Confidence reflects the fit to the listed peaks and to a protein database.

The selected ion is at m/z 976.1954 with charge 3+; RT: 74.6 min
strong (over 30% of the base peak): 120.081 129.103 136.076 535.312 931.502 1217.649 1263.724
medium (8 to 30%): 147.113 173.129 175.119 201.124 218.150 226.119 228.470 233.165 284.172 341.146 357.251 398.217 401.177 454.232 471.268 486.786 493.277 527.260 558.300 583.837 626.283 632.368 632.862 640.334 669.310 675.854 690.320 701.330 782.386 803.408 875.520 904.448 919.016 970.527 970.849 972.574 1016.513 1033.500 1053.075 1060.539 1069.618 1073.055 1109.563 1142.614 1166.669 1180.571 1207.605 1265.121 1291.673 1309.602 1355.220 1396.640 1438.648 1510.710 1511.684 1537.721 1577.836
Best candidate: RIPSIVSSPLNSPLDRSGIDITDFQAK
Confidence: low
Neutral mass: 2925.564 Da
Assigned peaks: 120.081 is Imm-F, 129.103 is y1-H2O, 147.113 is y1, 175.119 is b3-H2O(2+), 201.124 is y2-NH3, 218.150 is y2, 493.277 is y4, 675.854 is y12(2+), 970.527 is p-NH3(3+), 1053.075 is b20(2+), 1217.649 is b23(2+), 1355.220 is b25(2+)

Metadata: Sample origin: Homo sapiens. The sample: strain: HEK-293T; material: nuclear extract; extract: mNeonGreen-Trap immunoprecipitation. Digest: trypsin. Mass spectrometer Orbitrap Exploris 480, fragmentation HCD.